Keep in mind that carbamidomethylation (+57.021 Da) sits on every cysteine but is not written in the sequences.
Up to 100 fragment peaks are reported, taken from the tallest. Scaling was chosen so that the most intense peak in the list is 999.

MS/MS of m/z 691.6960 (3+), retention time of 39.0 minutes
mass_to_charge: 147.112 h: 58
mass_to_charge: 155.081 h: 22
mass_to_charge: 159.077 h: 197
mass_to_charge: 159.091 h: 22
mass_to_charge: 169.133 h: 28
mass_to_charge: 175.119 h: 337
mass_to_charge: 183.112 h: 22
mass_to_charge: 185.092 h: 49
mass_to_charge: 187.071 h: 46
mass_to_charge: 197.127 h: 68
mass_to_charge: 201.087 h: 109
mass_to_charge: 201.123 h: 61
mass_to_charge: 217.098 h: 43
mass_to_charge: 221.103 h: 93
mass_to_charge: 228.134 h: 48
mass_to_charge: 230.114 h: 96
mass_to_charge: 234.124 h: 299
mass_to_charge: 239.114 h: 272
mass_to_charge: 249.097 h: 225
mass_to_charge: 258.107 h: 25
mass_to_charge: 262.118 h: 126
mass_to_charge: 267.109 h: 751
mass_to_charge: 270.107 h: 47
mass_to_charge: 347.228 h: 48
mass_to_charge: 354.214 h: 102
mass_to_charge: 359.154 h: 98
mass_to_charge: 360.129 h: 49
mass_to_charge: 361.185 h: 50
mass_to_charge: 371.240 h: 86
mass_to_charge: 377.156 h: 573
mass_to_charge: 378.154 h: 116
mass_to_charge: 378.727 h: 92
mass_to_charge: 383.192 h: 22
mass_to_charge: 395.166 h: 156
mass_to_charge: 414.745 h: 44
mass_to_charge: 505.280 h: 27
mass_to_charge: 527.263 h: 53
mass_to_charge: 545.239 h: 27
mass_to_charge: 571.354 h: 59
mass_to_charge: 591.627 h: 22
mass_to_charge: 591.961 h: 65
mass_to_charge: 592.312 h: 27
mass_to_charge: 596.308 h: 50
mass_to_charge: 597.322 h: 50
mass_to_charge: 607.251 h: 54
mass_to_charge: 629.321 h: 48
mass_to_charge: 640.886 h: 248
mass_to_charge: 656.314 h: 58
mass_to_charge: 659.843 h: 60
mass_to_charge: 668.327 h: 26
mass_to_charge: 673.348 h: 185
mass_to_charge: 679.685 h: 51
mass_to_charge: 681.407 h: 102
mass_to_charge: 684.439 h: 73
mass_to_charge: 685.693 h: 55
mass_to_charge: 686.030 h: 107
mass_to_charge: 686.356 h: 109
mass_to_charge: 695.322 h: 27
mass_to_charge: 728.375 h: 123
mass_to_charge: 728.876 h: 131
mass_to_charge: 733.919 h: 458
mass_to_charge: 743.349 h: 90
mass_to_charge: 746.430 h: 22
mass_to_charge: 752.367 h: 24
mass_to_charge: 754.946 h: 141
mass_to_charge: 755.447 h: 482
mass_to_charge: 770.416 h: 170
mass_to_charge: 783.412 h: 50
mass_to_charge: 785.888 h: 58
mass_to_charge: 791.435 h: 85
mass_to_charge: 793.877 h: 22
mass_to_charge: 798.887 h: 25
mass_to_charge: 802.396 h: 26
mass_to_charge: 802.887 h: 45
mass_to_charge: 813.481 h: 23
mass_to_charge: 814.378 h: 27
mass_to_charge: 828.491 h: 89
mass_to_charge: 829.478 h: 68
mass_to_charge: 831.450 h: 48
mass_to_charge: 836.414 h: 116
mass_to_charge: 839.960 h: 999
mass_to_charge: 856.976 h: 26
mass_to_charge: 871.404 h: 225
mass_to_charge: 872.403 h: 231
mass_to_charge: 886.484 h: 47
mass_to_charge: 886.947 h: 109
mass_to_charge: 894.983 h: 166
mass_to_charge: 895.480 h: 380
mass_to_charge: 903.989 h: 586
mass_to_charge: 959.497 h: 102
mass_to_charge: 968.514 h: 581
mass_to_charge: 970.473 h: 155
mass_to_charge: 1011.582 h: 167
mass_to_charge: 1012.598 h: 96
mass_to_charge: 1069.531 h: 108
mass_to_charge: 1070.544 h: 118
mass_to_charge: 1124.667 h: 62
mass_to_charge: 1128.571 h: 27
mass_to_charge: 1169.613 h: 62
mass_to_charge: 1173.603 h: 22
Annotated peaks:
y1 +R	175.119
y3 +PV	371.240
y5 +TV	571.354
y6 +L	684.439
y7 +E	813.481
y9 +PT	1011.582
y10 +L	1124.667
y11²⁺ +R	640.886
y13²⁺ +AD	733.919
y14²⁺ +D	791.435
y15²⁺ +P	839.960
y16²⁺ +Q	903.989
y17²⁺ +E	968.514
b2 +HE	267.109
b3 +Q	395.166
b5 +PD	607.251
b12²⁺	695.322
b14²⁺ +LT	802.396
y3-NH3	354.214
y15-NH3²⁺	831.450
y16-H2O²⁺	894.983
y16-NH3²⁺	895.480
y17-H2O²⁺	959.497
b2-H2O	249.097
b3-H2O	377.156
b13-NH3²⁺	743.349
b14-NH3²⁺	793.877
a2	239.114
prec-H2O³⁺	685.693
int(VP-CO)	169.133
int(TV-H2O)	183.112
int(DA)	187.071
int(VP)	197.127
int(TV)	201.123
int(EQ)	258.107
prec-H2O³⁺ isotope	686.030
Suggested sequence: HEQPDADRLPTELTVPVR (confidence 0.99)
Modified residues: none
Chemical formula: C89H145N27O30
Calculated mass: 2072.0651 Da
Precursor mass error: +0.5 ppm
Intensity explained: 57%
Backbone bonds with an ion: 14 of 17
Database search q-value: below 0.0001
Looks chimeric with: SAAEVQADMVVVGASESAGHR, charge 3, m/z 691.00; its peaks: b2 159.077, b3 230.114, b4 359.154, y6 656.314, y8 814.378, y9 871.404, y10 970.473, y11 1069.531

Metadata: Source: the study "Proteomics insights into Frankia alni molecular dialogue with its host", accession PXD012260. Organism: Frankia alni ACN14a. Experimental condition: strain: ACN14a. The sample was digested using trypsin. Instrument of acquisition: Q Exactive.